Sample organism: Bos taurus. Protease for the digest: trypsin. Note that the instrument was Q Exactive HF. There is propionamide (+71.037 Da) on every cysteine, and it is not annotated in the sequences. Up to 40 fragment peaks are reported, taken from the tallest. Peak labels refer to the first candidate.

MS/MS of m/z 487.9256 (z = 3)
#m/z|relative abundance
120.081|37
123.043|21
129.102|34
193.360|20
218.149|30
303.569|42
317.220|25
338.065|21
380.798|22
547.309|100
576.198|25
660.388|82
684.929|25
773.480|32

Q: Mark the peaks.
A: [(129.10, "y1-H2O"), (218.15, "y2"), (317.22, "y3"), (547.31, "y5"), (576.20, "b5"), (660.39, "y6"), (773.48, "y7")]

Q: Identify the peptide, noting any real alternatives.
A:
- DQGTCLLLTEVAK 99%

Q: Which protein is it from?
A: Allergen Bos d 2 (Q28133), residues 75 to 87; number of other genes with the same peptide: 1.

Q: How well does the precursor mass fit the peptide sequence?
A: Calc. m/z 487.9254, error +0.3 ppm.

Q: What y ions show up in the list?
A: y2, y3, y5, y6 and y7.